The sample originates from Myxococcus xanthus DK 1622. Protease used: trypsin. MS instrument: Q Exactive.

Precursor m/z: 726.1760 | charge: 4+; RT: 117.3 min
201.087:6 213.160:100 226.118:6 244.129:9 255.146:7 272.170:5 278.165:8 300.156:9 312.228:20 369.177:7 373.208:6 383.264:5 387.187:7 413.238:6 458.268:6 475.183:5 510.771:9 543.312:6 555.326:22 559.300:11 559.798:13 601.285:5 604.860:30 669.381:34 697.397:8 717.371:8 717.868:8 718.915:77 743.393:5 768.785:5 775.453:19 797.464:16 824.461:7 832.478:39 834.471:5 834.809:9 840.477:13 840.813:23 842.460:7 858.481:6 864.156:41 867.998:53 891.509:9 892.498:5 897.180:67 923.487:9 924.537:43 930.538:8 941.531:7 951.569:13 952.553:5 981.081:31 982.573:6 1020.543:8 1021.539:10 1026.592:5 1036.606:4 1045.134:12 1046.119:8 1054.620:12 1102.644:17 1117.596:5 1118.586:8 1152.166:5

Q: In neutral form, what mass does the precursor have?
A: Computed: 2900.675 Da. Method: (m/z − 1.00728) × 4.

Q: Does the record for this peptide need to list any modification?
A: No, none.

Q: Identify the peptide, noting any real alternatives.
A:
1. LVVAESVDKLLANLVETRPSVLPSVPR	confident, 99%

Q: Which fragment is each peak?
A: 213.160 [b2] | 718.915 [y13++] | 897.180 [y25+++] | 867.998 [y16++] | 924.537 [y17++] | 864.156 [y24+++] | 832.478 [y15++] | 669.381 [y12++] | 981.081 [y18++] | 604.860 [y11++] | 840.813 [y23+++ M+1] | 555.326 [y5] | 312.228 [b3] | 775.453 [y14++] | 1102.644 [y20++] | 797.464 [y22+++] | 840.477 [y23+++] | 951.569 [y9] | 1054.620 [b10] | 1045.134 [y19++] | 300.156 [internal VAE] | 244.129 [internal DK] | 278.165 [y5++] | 255.146 [y2-NH3] | 941.531 [b9] | 387.187 [internal VAES] | 201.087 [internal AE] | 458.268 [y4] | 272.170 [y2] | 383.264 [b4] | 1152.166 [y21++] | 1036.606 [b10-H2O]